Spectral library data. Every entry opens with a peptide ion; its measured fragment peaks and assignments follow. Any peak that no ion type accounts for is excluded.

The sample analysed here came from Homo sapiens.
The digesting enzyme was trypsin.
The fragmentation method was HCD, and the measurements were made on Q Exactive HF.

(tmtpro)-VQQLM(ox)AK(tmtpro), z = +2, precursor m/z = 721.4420
305.215   24.2 <tag ion>, 376.289   21.1 <a1>, 404.283   48.2 <b1>, 451.321   36.7 <y1>, 522.358   21.2 <y2>, 532.342   21.0 <b2>, 605.396   20.3 <y3-64>, 632.408   6.4 <a3>, 660.401   22.6 <b3>, 669.395   7.7 <y3>,
689.440   100.0 <precursor-64^2+>, 718.481   11.5 <y4-64>, 745.492   8.0 <a4>, 773.486   19.4 <b4>, 782.477   5.3 <y4>, 846.541   6.2 <y5-64>, 856.523   9.8 <b5-64>, 920.523   5.5 <b5>, 927.562   6.2 <b6-64>, 974.598   10.9 <y6-64>,
991.565   3.9 <b6>, 1038.601   6.2 <y6>
Confidence: 99%

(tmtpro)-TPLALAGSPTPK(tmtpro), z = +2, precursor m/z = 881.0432
183.149   3.5 <internal PL-28>, 211.144   5.3 <internal PL>, 282.182   8.7 <internal PLA>, 305.215   16.2 <tag ion>, 378.268   11.4 <a1>, 395.265   3.4 <internal PLAL>, 406.263   84.2 <b1>, 451.321   9.9 <y1>, 466.302   2.9 <internal PLALA>, 475.320   2.0 <a2>,
548.374   100.0 <y2>, 588.406   6.2 <a3>, 616.400   20.6 <b3>, 649.423   4.4 <y3>, 659.445   3.0 <a4>, 687.438   29.9 <b4>, 728.464   4.7 <y4-18>, 746.475   47.1 <y4>, 772.527   2.5 <a5>, 800.522   20.6 <b5>,
833.507   10.8 <y5>, 871.560   13.2 <b6>, 872.040   3.6 <precursor-18^2+>, 890.528   19.2 <y6>, 928.580   8.9 <b7>, 961.565   16.4 <y7>, 987.618   4.0 <a8>, 997.601   4.8 <b8-18>, 1015.613   14.4 <b8>, 1074.651   8.7 <y8>,
1145.688   5.7 <y9>, 1213.717   5.9 <b10>, 1337.809   2.0 <y11-18>, 1355.825   14.9 <y11>
Confidence: 99%

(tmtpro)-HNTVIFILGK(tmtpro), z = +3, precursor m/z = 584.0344
110.072   7.0 <immonium H>, 120.081   16.3 <immonium F>, 198.088   1.6 <internal NT-18>, 216.098   1.6 <internal NT>, 221.641   3.1 <b1^2+>, 233.165   12.6 <internal IF-28>, 261.160   9.7 <internal IF>, 278.662   22.6 <b2^2+>, 305.215   6.9 <tag ion>, 320.181   70.7 <b3-18^2+>,
329.186   100.0 <b3^2+>, 369.715   40.6 <b4-18^2+>, 378.720   79.5 <b4^2+>, 414.278   2.4 <a1>, 426.257   2.2 <b5-18^2+>, 435.262   48.9 <b5^2+>, 442.274   14.9 <b1>, 451.320   22.2 <y1>, 508.342   92.2 <y2>, 508.797   7.6 <b6^2+>,
556.317   6.9 <b2>, 621.427   52.2 <y3>, 629.370   1.6 <a3>, 639.353   2.8 <b3-18>, 657.366   12.2 <b3>, 728.439   4.2 <a4>, 734.511   11.6 <y4>, 738.423   4.3 <b4-18>, 756.434   20.2 <b4>, 869.519   12.8 <b5>,
881.581   9.2 <y5>, 994.664   2.2 <y6>, 1016.586   6.7 <b6>
Confidence: 99%

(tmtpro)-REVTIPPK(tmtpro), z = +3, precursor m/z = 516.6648
274.690   36.2 <y2^2+>, 295.683   11.1 <b2^2+>, 305.215   11.8 <tag ion>, 323.216   42.4 <y3^2+>, 345.217   4.4 <b3^2+>, 386.735   8.7 <b4-18^2+>, 395.741   29.7 <b4^2+>, 443.277   4.6 <b5-18^2+>, 451.321   58.8 <y1>, 452.284   12.8 <b5^2+>,
500.810   17.4 <b6^2+>, 548.374   100.0 <y2>, 573.333   8.9 <b2-17>, 645.427   64.0 <y3>, 672.403   9.3 <b3-17>, 762.482   11.5 <a4>, 772.467   12.1 <b4-18>, 773.451   20.7 <b4-17>, 790.476   36.1 <b4>, 875.565   71.6 <a5>,
886.535   6.5 <b5-17>, 903.560   36.9 <b5>
Confidence: 99%

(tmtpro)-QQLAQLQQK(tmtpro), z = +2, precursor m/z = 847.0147
101.072   8.1 <immonium Q>, 305.215   43.4 <tag ion>, 433.274   19.2 <b1>, 451.321   100.0 <y1>, 561.332   16.3 <b2>, 579.380   9.9 <y2>, 674.417   16.4 <b3>, 707.438   8.9 <y3>, 745.455   13.9 <b4>, 820.522   7.2 <y4>,
838.505   10.9 <precursor-17^2+>, 873.512   16.4 <b5>, 986.597   10.0 <b6>, 1002.595   8.0 <y6-17>, 1019.622   7.0 <y6>
Confidence: 99%

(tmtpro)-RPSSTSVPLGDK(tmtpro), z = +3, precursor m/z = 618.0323
183.150   52.7 <internal PL-28>, 211.145   14.4 <internal PL>, 305.215   22.4 <tag ion>, 383.192   7.2 <internal PLGD>, 417.258   16.5 <y5^2+>, 451.321   68.8 <y1>, 451.755   9.8 <b6-18^2+>, 460.760   49.8 <b6^2+>, 461.316   11.2 <b1>, 510.295   35.7 <b7^2+>,
558.821   18.2 <b8^2+>, 566.348   18.4 <y2>, 615.364   6.7 <b9^2+>, 623.370   100.0 <y3>, 701.389   10.5 <b11^2+>, 736.454   43.2 <y4>, 833.509   66.7 <y5>, 892.519   11.0 <a6>, 902.502   5.7 <b6-18>, 903.488   13.2 <b6-17>,
920.515   34.8 <b6>, 991.588   87.5 <a7>, 1002.553   5.9 <b7-17>, 1019.582   39.1 <b7>, 1401.772   9.8 <b11>
Confidence: 99%